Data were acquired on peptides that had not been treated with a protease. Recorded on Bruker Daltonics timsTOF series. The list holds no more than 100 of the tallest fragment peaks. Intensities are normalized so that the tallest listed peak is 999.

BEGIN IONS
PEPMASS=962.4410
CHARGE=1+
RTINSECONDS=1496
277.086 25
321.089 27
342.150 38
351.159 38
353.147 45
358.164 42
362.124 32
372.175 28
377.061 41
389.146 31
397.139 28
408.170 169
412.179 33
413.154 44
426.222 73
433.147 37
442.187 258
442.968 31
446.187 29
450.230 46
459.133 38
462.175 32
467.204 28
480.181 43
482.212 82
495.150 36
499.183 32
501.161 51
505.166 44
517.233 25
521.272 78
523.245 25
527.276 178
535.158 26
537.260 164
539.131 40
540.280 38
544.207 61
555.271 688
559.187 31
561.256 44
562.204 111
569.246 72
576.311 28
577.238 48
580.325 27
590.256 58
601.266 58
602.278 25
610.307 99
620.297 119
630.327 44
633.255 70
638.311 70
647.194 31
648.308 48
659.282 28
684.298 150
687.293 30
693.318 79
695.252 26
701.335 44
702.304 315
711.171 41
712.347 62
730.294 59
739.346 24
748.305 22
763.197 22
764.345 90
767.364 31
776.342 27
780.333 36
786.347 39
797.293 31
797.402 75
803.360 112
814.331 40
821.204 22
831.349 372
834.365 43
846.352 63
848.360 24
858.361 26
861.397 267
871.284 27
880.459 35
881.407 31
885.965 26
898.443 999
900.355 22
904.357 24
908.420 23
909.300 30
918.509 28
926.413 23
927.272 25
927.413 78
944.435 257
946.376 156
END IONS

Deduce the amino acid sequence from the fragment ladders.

With m/z 962.4410 and charge 1+, the precursor has a neutral mass of 961.434 Da.

Reading from the C-terminal end, the y series starts at water plus a proton (19.018):
y(n) 408.170: +389.152 = an unassigned stretch
y(n) 521.272: +113.102 = L/I
y(n) 693.318: +172.046 = perhaps D + G (order unknown)
y(n) 764.345: +71.027 = A
y(n) 861.397: +97.052 = P
Remainder from the last y ion to MH+: 101.04 = T

b-ion series, N-terminus onward, starting at 1.007 (a proton):
b(n) 442.187: +441.180 = an unassigned stretch
b(n) 555.271: +113.084 = L/I
b(n) 702.304: +147.033 = M(+15.99)
b(n) 831.349: +129.045 = E
Subtracting water and the last b ion from MH+: 113.08 = L/I

Combined: TPA<172.046>LM[Oxidation]EL. These steps give only the mass of each gap. I and L are not distinguished.

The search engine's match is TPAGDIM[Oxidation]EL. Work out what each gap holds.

172.046 Da is GD, whose residues add up to 172.048.
Calculated mass 961.443 Da; observed 961.434 Da.

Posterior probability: 0.99
Fragment ions:
| m/z | ion |
|---|---|
| 408.170 | y3 |
| 521.272 | y4 |
| 693.318 | y6 |
| 764.345 | y7 |
| 861.397 | y8 |
| 442.187 | b5 |
| 555.271 | b6 |
| 702.304 | b7 |
| 831.349 | b8 |
| 797.402 | y8-CH4SO |
| 537.260 | b6-H2O |
| 638.311 | b7-CH4SO |
| 684.298 | b7-H2O |
| 527.276 | a6 |
| 803.360 | a8 |
| 898.443 | precursor-CH4SO |
| 944.435 | precursor-H2O |
| 601.266 | int. PAGDIM[Oxidation] |
| 602.278 | int. PAGDIM[Oxidation] isotope |